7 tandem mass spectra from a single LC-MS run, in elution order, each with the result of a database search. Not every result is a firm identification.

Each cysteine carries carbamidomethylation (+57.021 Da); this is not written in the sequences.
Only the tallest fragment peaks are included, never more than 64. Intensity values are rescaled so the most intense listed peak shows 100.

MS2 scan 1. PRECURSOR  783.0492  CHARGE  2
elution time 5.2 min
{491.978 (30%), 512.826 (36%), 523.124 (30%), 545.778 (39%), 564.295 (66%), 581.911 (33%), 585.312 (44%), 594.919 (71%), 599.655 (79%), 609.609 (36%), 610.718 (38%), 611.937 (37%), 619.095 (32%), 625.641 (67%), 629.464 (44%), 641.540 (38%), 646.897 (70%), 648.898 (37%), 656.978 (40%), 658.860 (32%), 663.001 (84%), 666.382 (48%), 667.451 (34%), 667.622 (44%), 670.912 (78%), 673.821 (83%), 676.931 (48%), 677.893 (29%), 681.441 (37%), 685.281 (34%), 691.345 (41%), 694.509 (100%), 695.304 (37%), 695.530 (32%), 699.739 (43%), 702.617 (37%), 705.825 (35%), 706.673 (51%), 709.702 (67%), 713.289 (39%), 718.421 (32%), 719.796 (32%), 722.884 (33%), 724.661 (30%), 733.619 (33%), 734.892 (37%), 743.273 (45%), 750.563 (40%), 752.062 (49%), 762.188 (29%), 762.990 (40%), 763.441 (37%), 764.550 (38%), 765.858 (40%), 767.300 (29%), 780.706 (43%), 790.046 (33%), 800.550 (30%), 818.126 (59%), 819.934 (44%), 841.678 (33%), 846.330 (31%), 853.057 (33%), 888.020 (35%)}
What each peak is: -
Rank 1: no peptide assigned
Neutral mass: 1564.084 Da

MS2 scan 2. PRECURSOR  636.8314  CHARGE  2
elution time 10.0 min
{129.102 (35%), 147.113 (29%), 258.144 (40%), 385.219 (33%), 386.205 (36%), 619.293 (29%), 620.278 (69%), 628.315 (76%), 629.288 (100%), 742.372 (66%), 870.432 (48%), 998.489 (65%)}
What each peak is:
147.113	y1 +K
385.219	b3 +RVE
629.288	b5 +ED
742.372	b6 +I
870.432	b7 +Q
998.489	b8 +Q
129.102	y1-H2O
258.144	y2-NH3
386.205	y3-NH3
628.315	prec-NH3^2
Rank 1: RVEEDIQQQK
Reliability: very high
Chemical formula: C52H89N17O20
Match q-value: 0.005
Neutral mass: 1271.648 Da

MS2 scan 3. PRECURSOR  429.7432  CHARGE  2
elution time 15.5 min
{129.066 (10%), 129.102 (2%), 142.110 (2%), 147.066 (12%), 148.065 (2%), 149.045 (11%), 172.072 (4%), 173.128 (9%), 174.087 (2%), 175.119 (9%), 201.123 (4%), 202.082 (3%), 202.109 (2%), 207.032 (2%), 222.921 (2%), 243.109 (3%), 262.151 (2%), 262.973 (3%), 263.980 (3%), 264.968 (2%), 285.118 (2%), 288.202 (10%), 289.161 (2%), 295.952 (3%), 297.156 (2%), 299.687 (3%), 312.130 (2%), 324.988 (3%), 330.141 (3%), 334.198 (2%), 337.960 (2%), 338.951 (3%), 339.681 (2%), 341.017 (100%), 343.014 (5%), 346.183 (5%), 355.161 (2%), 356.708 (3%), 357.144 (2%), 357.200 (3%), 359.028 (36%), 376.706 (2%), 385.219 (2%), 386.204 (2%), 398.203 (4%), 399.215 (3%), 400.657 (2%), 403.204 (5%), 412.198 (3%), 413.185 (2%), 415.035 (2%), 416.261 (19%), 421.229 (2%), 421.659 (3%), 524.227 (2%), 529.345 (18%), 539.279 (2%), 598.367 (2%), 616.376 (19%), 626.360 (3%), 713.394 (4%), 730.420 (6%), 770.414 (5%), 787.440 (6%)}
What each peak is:
175.119	y1 +R
288.202	y2 +L
416.261	y3 +Q
529.345	y4 +L
616.376	y5 +S
730.420	y6 +N
787.440	y7 +G
129.066	b2 +AG
243.109	b3 +N
330.141	b4 +S
598.367	y5-H2O
299.687	y5-H2O^2
713.394	y6-NH3
356.708	y6-H2O^2
357.200	y6-NH3^2
770.414	y7-NH3
385.219	y7-H2O^2
312.130	b4-H2O
421.229	prec-NH3^2
Rank 1: AGNSLQLR
Reliability: very high
Chemical formula: C35H63N13O12
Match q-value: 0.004
Neutral mass: 857.472 Da

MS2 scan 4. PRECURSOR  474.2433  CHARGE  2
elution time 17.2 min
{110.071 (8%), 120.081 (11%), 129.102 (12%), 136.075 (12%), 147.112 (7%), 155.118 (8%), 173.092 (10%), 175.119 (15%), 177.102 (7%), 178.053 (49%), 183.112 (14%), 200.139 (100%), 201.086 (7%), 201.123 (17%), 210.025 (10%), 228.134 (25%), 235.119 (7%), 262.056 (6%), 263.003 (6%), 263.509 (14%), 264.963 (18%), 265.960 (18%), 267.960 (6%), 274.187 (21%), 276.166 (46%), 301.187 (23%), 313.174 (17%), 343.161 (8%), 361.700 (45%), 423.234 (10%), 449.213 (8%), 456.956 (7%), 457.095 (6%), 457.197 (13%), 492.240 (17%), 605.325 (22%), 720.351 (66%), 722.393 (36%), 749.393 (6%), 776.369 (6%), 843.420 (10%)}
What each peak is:
175.119	y1 +R
276.166	y2 +T
492.240	y4 +TD
605.325	y5 +I
720.351	y6 +D
228.134	b2 +NL
343.161	b3 +D
200.139	a2
Rank 1: NLDITDTR
Reliability: moderate
Neutral mass: 946.472 Da

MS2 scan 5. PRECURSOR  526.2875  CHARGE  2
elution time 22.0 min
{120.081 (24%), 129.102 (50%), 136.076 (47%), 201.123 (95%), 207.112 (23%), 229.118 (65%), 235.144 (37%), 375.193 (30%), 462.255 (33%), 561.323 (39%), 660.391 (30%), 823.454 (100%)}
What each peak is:
462.255	y4
561.323	y5 +V
660.391	y6 +V
823.454	y7 +Y
229.118	b2 +VE
129.102	y1-H2O
201.123	a2
136.076	imm. Y
Rank 1: VEYVVSLDK
Reliability: high
Chemical formula: C48H78N10O16
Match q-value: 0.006
Neutral mass: 1050.560 Da

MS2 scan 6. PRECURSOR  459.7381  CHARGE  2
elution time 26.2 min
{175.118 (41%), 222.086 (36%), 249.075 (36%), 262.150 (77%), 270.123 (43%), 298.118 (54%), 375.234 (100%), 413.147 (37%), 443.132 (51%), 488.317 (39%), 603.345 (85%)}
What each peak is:
175.118	y1 +R
262.150	y2 +S
375.234	y3 +L
488.317	y4 +L
603.345	y5 +D
298.118	b2-H2O
413.147	b3-H2O
Rank 1: EWDLLSR
Reliability: high
Chemical formula: C41H63N11O13
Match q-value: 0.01
Neutral mass: 917.462 Da

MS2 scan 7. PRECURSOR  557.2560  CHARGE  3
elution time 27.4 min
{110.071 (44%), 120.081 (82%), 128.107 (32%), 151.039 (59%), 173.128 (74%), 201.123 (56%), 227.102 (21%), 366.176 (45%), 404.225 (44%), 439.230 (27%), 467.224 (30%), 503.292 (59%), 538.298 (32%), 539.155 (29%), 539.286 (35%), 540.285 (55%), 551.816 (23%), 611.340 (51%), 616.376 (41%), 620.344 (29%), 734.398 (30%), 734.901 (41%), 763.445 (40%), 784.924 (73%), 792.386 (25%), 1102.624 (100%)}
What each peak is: -
Rank 1: no peptide assigned
Neutral mass: 1668.746 Da
Some peaks fit a peptide that may have been co-isolated: VTLDHPEIFLVQTR (3+, m/z 556.64): b2 201.123, y3 404.225, y4 503.292, y5 616.376, y6 763.445, b7 792.386, y9 1102.624

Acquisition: Sample conditions: material: biological traces on historical clothing; extract: SDS-PAGE single band, trypsin digest. Proteins were cut into peptides with trypsin. The instrument in this experiment was Orbitrap Astral.